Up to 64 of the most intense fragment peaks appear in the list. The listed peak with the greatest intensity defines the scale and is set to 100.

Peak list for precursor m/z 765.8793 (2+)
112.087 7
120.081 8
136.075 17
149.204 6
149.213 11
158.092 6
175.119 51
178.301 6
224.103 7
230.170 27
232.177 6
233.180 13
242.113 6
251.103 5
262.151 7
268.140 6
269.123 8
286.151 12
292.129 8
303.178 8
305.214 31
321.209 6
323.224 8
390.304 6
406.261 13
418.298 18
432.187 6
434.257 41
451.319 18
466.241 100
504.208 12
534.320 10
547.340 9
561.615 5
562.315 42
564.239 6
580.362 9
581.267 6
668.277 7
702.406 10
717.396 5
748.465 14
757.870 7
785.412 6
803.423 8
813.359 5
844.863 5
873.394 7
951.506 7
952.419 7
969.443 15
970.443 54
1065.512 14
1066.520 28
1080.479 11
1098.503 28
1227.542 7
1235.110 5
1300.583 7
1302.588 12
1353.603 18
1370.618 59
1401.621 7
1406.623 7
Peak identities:
175.119 → y1
303.178 → y2
466.241 → y3
581.267 → y4
969.443 → y8
434.257 → b1
562.315 → b2
803.423 → b5
1065.512 → b7
158.092 → y1-NH3
286.151 → y2-NH3
564.239 → y4-NH3
952.419 → y8-NH3
1080.479 → y9-NH3
785.412 → b5-H2O
406.261 → a1
534.320 → a2
224.103 → int(PGS-H2O)
242.113 → int(PGS)
292.129 → int(YQ)
504.208 → int(PGSFD)
112.087 → R-NH3 immonium
120.081 → F immonium
136.075 → Y immonium
305.214 → intact tag
Proposed sequence: [TMTpro]-EQPGSFDYQR
Assignment confidence: high
Mass error: +0.3 ppm
Share of listed intensity explained: 48%
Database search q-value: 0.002
Order not shown by the fragments: P3-S5

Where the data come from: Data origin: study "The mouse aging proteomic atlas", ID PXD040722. The origin of the sample is Mus musculus. Sample details: strain: C57BL/6J; genotype: wild type; mixed in run: ages 6, 15, 24 and 30 months. Proteins were proteolysed with trypsin. What were the spectra measured on? Orbitrap Fusion Lumos.